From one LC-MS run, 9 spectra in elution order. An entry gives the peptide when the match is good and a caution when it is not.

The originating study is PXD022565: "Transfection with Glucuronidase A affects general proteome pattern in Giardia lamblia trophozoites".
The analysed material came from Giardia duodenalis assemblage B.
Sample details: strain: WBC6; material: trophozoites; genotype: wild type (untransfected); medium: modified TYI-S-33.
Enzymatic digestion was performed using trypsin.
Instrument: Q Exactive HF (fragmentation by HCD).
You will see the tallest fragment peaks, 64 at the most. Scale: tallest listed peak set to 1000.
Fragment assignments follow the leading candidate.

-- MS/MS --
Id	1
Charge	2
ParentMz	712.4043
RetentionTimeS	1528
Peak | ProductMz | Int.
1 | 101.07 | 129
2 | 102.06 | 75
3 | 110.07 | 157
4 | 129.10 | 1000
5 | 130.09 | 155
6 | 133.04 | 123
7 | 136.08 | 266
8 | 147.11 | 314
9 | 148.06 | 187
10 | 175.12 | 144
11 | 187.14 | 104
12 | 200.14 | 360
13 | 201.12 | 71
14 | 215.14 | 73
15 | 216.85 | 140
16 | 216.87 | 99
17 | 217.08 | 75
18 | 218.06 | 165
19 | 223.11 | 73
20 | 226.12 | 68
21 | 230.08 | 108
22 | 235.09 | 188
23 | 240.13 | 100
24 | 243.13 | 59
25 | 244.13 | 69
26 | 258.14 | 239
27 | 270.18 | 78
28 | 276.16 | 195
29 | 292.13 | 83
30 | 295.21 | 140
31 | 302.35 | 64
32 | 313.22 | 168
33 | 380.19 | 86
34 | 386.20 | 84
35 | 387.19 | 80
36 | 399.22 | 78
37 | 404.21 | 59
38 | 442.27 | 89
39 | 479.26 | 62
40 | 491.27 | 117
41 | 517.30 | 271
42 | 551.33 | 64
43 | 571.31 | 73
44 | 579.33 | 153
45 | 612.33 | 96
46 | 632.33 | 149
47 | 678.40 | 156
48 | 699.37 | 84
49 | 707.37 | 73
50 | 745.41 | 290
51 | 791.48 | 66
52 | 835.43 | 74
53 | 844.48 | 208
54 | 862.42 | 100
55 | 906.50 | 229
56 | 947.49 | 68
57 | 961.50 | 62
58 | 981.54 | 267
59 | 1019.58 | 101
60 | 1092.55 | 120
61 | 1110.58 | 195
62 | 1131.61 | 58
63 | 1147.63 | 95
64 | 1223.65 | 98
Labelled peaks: [(147.11, "y1 +K"), (276.16, "y2 +E"), (404.21, "y3 +Q"), (517.30, "y4 +L"), (632.33, "y5 +D"), (745.41, "y6 +L"), (844.48, "y7 +V"), (981.54, "y8 +H"), (491.27, "y8²⁺"), (1110.58, "y9 +E"), (1223.65, "y10 +I"), (612.33, "y10²⁺"), (200.14, "b2 +AK"), (313.22, "b3 +I"), (442.27, "b4 +E"), (579.33, "b5 +H"), (678.40, "b6 +V"), (791.48, "b7 +L"), (906.50, "b8 +D"), (1019.58, "b9 +L"), (1147.63, "b10 +Q"), (129.10, "y1-H2O"), (130.09, "y1-NH3"), (258.14, "y2-H2O"), (386.20, "y3-H2O"), (387.19, "y3-NH3"), (295.21, "b3-H2O"), (551.33, "a5"), (215.14, "internal IE-CO"), (243.13, "internal IE"), (380.19, "internal IEH"), (479.26, "internal IEHV"), (101.07, "imm. Q"), (102.06, "imm. E"), (110.07, "imm. H")]
Best candidate: AKIEHVLDLQEK picked at isotope +1
Confidence in the match: high, 99%
Measured neutral mass: 1422.794 Da (M+1 peak)

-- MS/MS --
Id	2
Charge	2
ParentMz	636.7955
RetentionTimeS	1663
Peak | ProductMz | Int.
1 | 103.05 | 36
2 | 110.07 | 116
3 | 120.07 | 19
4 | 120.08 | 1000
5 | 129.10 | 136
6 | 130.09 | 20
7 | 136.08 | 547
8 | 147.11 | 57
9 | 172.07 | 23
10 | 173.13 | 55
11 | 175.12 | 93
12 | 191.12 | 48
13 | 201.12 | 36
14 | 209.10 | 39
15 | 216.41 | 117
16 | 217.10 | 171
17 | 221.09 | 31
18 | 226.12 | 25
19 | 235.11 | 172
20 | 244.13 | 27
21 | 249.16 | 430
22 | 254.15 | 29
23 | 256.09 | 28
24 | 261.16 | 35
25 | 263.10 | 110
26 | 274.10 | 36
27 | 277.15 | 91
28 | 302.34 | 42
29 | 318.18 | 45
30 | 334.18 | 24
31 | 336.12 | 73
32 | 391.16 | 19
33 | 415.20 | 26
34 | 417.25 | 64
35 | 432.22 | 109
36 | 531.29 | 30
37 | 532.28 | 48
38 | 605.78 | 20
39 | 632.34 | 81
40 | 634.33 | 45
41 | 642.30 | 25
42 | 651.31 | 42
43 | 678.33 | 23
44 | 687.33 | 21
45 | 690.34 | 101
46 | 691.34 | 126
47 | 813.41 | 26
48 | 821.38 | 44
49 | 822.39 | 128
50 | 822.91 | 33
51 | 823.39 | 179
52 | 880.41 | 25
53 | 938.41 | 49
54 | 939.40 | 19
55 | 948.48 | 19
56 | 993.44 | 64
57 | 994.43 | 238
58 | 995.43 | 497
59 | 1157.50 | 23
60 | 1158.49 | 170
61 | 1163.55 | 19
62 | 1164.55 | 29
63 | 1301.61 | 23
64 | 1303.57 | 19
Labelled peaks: [(175.12, "y1 +R"), (417.25, "y3 +IE"), (532.28, "y4 +D"), (690.34, "y6 +GT"), (821.38, "y7 +M"), (993.44, "y9 +GD"), (277.15, "b2 +IY"), (334.18, "b3 +G"), (249.16, "a2"), (256.09, "internal GTD-H2O"), (274.10, "internal GTD"), (336.12, "internal YGD"), (136.08, "imm. Y"), (691.34, "y6+i"), (822.39, "y7+i"), (823.39, "y7+2i")]
Best candidate: IYGDMGTDIER picked at isotope +3
Confidence in the match: medium, 80%
Measured neutral mass: 1271.576 Da (M+3 peak)

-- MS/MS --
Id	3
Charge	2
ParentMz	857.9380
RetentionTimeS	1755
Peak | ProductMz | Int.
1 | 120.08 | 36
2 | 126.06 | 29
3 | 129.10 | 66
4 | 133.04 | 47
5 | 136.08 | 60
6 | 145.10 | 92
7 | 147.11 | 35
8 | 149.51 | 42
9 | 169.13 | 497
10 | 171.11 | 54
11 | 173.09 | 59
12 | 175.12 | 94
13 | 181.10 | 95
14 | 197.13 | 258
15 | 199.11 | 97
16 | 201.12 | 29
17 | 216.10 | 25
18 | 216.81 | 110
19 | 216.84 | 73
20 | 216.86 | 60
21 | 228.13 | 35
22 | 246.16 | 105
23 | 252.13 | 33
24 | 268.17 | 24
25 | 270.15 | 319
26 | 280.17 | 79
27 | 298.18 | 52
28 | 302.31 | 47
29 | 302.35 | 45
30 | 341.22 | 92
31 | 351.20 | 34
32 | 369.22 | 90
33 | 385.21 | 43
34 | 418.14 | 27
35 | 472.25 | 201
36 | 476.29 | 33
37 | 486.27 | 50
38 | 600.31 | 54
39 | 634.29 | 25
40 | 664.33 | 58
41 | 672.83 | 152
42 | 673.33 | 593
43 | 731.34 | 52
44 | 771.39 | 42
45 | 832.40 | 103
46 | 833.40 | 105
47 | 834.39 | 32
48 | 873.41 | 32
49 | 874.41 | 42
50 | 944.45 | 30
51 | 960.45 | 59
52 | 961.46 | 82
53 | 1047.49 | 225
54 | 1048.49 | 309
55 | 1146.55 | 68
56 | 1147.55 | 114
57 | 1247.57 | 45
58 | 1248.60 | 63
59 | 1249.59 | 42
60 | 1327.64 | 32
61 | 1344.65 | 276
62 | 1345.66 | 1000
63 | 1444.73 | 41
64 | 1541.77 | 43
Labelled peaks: [(175.12, "y1 +R"), (246.16, "y2 +A"), (472.25, "y4 +PE"), (600.31, "y5 +Q"), (731.34, "y6 +M"), (832.40, "y7 +T"), (960.45, "y8 +Q"), (1047.49, "y9 +S"), (1146.55, "y10 +V"), (1344.65, "y12 +PT"), (672.83, "y12²⁺"), (173.09, "b2 +TA"), (270.15, "b3 +P"), (369.22, "b4 +V"), (1327.64, "y12-NH3"), (664.33, "y12-NH3²⁺"), (252.13, "b3-H2O"), (351.20, "b4-H2O"), (145.10, "a2"), (341.22, "a4"), (268.17, "internal APV"), (385.21, "internal PTVS"), (673.33, "y12²⁺+i"), (833.40, "y7+i"), (961.46, "y8+i"), (1048.49, "y9+i"), (1147.55, "y10+i"), (1345.66, "y12+i")]
Best candidate: TAPVPTVSQTMQPEAR picked at isotope +2
Confidence in the match: high, 98%
Measured neutral mass: 1713.861 Da (M+2 peak)

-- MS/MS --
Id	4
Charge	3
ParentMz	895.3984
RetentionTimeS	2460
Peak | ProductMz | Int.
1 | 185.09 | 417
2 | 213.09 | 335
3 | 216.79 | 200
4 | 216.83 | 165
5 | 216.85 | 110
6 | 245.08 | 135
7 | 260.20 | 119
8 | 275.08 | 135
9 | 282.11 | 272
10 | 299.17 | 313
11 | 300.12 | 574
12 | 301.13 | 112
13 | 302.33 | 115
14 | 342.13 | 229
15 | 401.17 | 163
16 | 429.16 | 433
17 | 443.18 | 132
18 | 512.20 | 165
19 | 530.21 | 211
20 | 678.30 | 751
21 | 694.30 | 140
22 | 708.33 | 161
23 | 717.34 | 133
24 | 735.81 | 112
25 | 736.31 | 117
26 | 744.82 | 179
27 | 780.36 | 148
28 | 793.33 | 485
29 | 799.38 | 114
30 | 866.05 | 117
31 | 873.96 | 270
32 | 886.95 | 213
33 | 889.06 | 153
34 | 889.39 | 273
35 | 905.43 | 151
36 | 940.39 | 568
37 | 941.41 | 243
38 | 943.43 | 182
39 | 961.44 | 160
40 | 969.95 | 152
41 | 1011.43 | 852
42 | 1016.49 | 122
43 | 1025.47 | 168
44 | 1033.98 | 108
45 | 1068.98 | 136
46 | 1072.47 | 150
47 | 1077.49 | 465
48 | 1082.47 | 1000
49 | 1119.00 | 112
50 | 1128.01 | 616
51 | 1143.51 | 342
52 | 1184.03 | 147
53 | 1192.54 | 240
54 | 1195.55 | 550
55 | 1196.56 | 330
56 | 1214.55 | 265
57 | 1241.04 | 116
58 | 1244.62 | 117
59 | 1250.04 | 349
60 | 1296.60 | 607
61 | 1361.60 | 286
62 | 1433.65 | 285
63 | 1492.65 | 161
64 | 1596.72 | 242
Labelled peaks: [(678.30, "y5"), (793.33, "y6 +D"), (940.39, "y7 +F"), (1011.43, "y8 +A"), (1082.47, "y9 +A"), (1195.55, "y10 +L"), (1296.60, "y11 +T"), (1433.65, "y12 +H"), (717.34, "y12²⁺"), (1596.72, "y13 +Y"), (905.43, "y15²⁺ +NV"), (969.95, "y16²⁺ +E"), (1033.98, "y17²⁺ +Q"), (1077.49, "y18²⁺ +S"), (1128.01, "y19²⁺ +T"), (1192.54, "y20²⁺ +E"), (1250.04, "y21²⁺ +D"), (866.05, "y22³⁺ +P"), (185.09, "b2 +SP"), (300.12, "b3 +D"), (429.16, "b4 +E"), (530.21, "b5 +T"), (694.30, "b12²⁺"), (744.82, "b13²⁺ +T"), (708.33, "y12-H2O²⁺"), (961.44, "y16-NH3²⁺"), (1025.47, "y17-NH3²⁺"), (1068.98, "y18-NH3²⁺"), (1119.00, "y19-H2O²⁺"), (1184.03, "y20-NH3²⁺"), (1241.04, "y21-H2O²⁺"), (282.11, "b3-H2O"), (512.20, "b5-H2O"), (735.81, "b13-H2O²⁺"), (736.31, "b13-NH3²⁺"), (401.17, "a4"), (889.06, "precursor-H2O³⁺"), (889.39, "precursor-NH3³⁺"), (213.09, "internal PD"), (245.08, "internal DE"), (301.13, "internal YH"), (342.13, "internal PDE"), (443.18, "internal PDET")]
Best candidate: SPDETSQENVYHTLAAFDSC(cam)QQR picked at isotope +1
Confidence in the match: high, 99%
Measured neutral mass: 2683.173 Da (M+1 peak)

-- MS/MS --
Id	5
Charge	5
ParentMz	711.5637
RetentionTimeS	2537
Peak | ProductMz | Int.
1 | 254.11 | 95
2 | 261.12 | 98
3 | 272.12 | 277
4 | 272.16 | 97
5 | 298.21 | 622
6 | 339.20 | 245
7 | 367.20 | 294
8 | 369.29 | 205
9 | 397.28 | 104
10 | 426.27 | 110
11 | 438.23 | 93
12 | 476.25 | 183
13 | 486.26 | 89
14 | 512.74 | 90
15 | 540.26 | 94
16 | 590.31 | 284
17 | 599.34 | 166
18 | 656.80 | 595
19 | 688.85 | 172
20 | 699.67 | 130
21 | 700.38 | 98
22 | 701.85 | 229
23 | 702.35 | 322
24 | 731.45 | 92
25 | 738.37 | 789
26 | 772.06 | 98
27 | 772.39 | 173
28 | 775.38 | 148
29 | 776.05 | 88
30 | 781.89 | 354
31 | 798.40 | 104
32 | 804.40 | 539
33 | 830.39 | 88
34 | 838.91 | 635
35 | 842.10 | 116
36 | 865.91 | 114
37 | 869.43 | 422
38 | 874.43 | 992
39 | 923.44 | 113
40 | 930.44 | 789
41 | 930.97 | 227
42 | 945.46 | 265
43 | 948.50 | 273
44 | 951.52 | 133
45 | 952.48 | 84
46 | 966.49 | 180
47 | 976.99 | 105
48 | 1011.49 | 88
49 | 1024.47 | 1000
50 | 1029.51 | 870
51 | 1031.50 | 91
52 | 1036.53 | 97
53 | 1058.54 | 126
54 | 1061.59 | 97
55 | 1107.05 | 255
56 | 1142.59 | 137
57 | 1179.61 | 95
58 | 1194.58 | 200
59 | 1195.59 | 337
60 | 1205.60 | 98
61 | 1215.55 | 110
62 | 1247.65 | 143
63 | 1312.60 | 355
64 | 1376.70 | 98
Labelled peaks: [(1215.55, "y10"), (1312.60, "y11 +P"), (656.80, "y11²⁺"), (869.43, "y15²⁺"), (976.99, "y17²⁺ +SK"), (1058.54, "y18²⁺ +Y"), (1107.05, "y19²⁺ +P"), (738.37, "y19³⁺"), (772.06, "y20³⁺ +T"), (804.40, "y21³⁺ +P"), (842.10, "y22³⁺ +L"), (486.26, "b4"), (599.34, "b5 +L"), (700.38, "b6 +T"), (930.44, "b8 +DD"), (1029.51, "b9 +V"), (1142.59, "b10 +L"), (1011.49, "b9-H2O"), (426.27, "internal KPSI"), (476.25, "internal PYSK"), (772.39, "y20³⁺+i")]
Best candidate: KELDLTDDVLPTPYSKPSIKPPQYAQC(cam)FSSK picked at isotope +1
Confidence in the match: fairly high, 90%
Measured neutral mass: 3552.782 Da (M+1 peak)

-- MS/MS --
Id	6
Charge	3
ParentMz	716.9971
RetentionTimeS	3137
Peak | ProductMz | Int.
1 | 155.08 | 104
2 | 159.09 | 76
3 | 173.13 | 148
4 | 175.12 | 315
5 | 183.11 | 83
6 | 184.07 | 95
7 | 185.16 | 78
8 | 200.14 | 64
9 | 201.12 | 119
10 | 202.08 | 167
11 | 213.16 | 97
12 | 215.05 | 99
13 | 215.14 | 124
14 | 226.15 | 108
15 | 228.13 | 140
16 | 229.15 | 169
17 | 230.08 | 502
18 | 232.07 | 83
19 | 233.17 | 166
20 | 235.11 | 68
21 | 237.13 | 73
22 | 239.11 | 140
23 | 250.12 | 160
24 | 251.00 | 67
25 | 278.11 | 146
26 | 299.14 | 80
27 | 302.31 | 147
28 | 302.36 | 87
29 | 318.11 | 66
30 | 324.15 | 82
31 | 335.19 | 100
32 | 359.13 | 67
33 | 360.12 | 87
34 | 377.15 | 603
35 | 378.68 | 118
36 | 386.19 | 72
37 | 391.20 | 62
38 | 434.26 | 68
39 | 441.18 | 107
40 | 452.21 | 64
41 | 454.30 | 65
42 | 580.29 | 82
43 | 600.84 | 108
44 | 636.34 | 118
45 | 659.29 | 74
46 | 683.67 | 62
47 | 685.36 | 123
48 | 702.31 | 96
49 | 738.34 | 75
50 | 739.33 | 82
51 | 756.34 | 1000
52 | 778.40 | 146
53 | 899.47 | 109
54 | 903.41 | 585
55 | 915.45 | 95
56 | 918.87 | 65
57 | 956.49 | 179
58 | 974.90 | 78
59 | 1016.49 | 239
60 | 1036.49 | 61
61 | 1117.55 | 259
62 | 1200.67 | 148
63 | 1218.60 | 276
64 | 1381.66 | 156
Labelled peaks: [(175.12, "y1 +R"), (659.29, "y5"), (756.34, "y6 +P"), (378.68, "y6²⁺"), (903.41, "y7 +F"), (452.21, "y7²⁺"), (1016.49, "y8 +L"), (1117.55, "y9 +T"), (1218.60, "y10 +T"), (1381.66, "y11 +Y"), (230.08, "b2 +ND"), (377.15, "b3 +F"), (738.34, "y6-H2O"), (739.33, "y6-NH3"), (359.13, "b3-H2O"), (360.12, "b3-NH3"), (202.08, "a2"), (200.14, "internal IN-CO"), (215.14, "internal TL"), (228.13, "internal IN"), (239.11, "internal TH"), (250.12, "internal NY-CO"), (278.11, "internal NY"), (391.20, "internal INY"), (441.18, "internal NYY")]
Best candidate: NDFINYYTTLFPTHMDR picked at isotope +1
Confidence in the match: low, 55%
Lower-ranked matches: NDFIN(deam)YYTTLFPTHMDR (low, 40%)
Either deamidation, or the instrument picked a heavier isotope.
Measured neutral mass: 2147.969 Da (M+1 peak)

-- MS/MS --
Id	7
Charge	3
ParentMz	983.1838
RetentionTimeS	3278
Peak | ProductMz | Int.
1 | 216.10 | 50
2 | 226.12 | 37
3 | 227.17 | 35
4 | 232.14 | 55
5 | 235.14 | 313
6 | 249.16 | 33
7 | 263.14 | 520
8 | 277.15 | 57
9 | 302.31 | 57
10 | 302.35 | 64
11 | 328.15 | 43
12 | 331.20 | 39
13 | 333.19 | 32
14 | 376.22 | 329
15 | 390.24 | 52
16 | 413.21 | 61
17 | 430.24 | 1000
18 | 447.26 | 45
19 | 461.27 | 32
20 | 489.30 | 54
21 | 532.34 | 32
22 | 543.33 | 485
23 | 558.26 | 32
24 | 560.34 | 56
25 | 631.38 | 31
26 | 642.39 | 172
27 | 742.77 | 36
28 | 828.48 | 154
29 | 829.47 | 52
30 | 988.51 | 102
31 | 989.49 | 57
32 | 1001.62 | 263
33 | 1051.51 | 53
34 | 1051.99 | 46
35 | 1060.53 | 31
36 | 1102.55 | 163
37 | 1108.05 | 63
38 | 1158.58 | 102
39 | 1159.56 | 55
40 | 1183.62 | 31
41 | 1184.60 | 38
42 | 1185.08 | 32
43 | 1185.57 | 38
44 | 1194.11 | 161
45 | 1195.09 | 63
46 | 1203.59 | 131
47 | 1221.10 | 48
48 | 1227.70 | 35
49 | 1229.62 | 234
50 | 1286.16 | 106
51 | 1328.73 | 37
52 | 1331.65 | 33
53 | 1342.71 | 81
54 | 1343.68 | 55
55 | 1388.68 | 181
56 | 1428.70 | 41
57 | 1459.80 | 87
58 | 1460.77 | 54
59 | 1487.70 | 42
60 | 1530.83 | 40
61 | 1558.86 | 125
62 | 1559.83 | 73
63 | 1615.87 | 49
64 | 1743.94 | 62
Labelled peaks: [(232.14, "y2 +GR"), (333.19, "y3 +T"), (430.24, "y4 +P"), (543.33, "y5 +L"), (642.39, "y6 +V"), (828.48, "y7 +W"), (988.51, "y8 +C(cam)"), (1102.55, "y9 +N"), (1203.59, "y10 +T"), (1331.65, "y11 +Q"), (1388.68, "y12 +G"), (1051.51, "y18²⁺"), (1108.05, "y19²⁺ +L"), (1158.58, "y20²⁺ +T"), (1194.11, "y21²⁺ +A"), (1229.62, "y22²⁺ +A"), (1286.16, "y23²⁺ +L"), (1342.71, "y24²⁺ +L"), (263.14, "b2 +VY"), (376.22, "b3 +L"), (489.30, "b4 +L"), (560.34, "b5 +A"), (631.38, "b6 +A"), (1001.62, "b9 +TLR"), (1227.70, "b11 +PE"), (1328.73, "b12 +T"), (1459.80, "b13 +M"), (1558.86, "b14 +V"), (1615.87, "b15 +G"), (1743.94, "b16 +Q"), (413.21, "y4-NH3"), (1185.57, "y10-H2O"), (1185.08, "y21-H2O²⁺"), (1221.10, "y22-NH3²⁺"), (235.14, "a2"), (532.34, "a5"), (216.10, "internal TN"), (227.17, "internal LL"), (249.16, "internal YL-CO"), (277.15, "internal YL"), (328.15, "internal PET"), (390.24, "internal YLL"), (461.27, "internal YLLA"), (558.26, "internal PETMV")]
Best candidate: VYLLAATLRPETMVGQTNC(cam)WVLPTGR picked at isotope +1
Confidence in the match: high, 99%
Measured neutral mass: 2946.530 Da (M+1 peak)

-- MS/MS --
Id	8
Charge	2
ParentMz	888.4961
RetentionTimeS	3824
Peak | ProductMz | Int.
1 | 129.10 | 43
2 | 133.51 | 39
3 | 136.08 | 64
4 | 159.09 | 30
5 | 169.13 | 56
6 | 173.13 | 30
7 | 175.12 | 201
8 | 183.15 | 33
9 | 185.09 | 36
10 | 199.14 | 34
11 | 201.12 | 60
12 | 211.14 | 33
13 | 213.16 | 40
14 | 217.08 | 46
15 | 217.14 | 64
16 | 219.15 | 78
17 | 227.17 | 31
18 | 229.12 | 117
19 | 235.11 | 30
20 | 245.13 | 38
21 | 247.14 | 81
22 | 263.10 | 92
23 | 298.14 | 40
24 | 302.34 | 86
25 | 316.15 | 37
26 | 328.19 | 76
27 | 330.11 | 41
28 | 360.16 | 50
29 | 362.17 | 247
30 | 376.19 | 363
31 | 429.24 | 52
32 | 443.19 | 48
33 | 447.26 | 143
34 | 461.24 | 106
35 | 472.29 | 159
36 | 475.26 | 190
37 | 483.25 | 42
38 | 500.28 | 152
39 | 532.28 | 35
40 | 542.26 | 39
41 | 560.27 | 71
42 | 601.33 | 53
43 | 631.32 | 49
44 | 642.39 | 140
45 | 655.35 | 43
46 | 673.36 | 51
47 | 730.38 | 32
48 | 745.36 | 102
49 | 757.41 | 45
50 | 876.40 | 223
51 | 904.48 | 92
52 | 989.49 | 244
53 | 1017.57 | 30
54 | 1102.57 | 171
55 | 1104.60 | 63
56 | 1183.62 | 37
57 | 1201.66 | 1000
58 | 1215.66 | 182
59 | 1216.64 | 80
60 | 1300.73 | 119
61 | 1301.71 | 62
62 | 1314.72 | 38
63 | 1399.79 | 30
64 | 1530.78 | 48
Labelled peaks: [(175.12, "y1 +R"), (472.29, "y4 +PSL"), (642.39, "y6 +AV"), (757.41, "y7 +D"), (904.48, "y8 +F"), (1017.57, "y9 +L"), (1104.60, "y10 +S"), (1201.66, "y11 +P"), (601.33, "y11²⁺"), (1300.73, "y12 +V"), (1399.79, "y13 +V"), (229.12, "b2 +ID"), (376.19, "b3 +F"), (475.26, "b4 +V"), (500.28, "y9-H2O²⁺"), (201.12, "a2"), (447.26, "a4"), (185.09, "internal PS"), (199.14, "internal VV"), (219.15, "internal FV-CO"), (235.11, "internal DF-CO"), (247.14, "internal FV"), (263.10, "internal DF"), (362.17, "internal DFV"), (560.27, "internal PSLFD")]
Best candidate: IDFVVPSLFDAVPSLR picked at isotope +1
Confidence in the match: high, 99%
Measured neutral mass: 1774.978 Da (M+1 peak)

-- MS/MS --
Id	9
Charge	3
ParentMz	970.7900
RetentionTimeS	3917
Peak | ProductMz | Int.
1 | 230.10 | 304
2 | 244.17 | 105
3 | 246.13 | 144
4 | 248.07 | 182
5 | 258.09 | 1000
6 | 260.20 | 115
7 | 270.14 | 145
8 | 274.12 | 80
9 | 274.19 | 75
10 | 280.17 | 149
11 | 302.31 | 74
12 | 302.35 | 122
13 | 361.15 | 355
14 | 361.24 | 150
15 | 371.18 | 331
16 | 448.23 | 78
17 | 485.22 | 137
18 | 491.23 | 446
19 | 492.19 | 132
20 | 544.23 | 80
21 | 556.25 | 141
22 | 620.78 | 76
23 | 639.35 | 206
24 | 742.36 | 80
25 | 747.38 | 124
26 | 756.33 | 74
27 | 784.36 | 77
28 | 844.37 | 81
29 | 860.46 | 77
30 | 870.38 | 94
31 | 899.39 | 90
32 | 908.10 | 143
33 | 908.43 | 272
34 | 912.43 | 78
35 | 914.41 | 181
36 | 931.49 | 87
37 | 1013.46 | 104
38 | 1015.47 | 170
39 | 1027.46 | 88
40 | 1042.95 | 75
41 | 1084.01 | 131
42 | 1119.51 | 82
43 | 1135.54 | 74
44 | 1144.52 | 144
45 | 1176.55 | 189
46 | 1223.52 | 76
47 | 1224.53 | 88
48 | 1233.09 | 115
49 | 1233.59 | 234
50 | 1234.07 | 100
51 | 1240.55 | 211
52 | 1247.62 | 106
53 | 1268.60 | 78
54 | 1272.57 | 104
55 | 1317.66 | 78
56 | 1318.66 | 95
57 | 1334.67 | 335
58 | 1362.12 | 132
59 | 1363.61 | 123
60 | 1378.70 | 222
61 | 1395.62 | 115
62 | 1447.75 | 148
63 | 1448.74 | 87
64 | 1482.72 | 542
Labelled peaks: [(491.23, "y4"), (1363.61, "y12"), (1015.47, "b9"), (844.37, "y7-NH3"), (1268.60, "b12-H2O")]
Best candidate: ITHFC(cam)LGDAIASIFGGC(cam)LDQLEPSC(cam)K picked at isotope +1
Confidence in the match: low, 60%
Measured neutral mass: 2909.348 Da (M+1 peak)